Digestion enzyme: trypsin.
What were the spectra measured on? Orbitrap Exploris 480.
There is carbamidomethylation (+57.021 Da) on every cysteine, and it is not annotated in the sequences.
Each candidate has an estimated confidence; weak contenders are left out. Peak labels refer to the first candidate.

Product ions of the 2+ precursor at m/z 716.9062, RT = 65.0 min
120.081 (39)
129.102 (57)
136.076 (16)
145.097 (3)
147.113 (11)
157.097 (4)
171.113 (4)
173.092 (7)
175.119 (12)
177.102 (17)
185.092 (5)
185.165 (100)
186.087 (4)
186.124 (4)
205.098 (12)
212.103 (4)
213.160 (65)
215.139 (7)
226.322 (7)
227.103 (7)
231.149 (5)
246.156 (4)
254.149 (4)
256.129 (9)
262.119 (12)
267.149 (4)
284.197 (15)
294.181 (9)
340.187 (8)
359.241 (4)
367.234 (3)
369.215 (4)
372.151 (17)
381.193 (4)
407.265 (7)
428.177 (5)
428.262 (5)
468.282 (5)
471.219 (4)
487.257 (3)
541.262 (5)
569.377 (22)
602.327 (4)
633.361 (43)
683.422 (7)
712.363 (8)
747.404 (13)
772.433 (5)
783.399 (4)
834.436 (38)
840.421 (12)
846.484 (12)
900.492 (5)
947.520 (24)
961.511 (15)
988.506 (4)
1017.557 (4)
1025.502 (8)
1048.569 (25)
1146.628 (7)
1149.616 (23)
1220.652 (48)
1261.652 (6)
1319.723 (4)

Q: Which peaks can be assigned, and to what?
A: 120.081 -> F immonium | 129.102 -> y1-H2O | 145.097 -> internal AT-CO | 147.113 -> y1 | 171.113 -> internal VA | 173.092 -> internal AT | 185.165 -> a2 | 212.103 -> internal NP | 213.160 -> b2 | 215.139 -> internal TL | 227.103 -> internal PE | 284.197 -> b3 | 294.181 -> y2 | 340.187 -> internal PEL | 367.234 -> b4-H2O | 407.265 -> y3 | 428.177 -> internal SNPE | 468.282 -> b5-H2O | 487.257 -> internal PELF | 633.361 -> y5 | 747.404 -> y6 | 834.436 -> y7 | 947.520 -> y8 | 1048.569 -> y9 | 1149.616 -> y10 | 1220.652 -> y11 | 1319.723 -> y12

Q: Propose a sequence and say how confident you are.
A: IVATTLSNPELFK (99%)
Looks chimeric with: GFGFGQGAGALVHSE [z=2] - 205.098 -> b2 | 262.119 -> b3 | 372.151 -> y3 | 471.219 -> y4 | 712.363 -> y7 | 783.399 -> y8 | 840.421 -> y9 | 1025.502 -> y11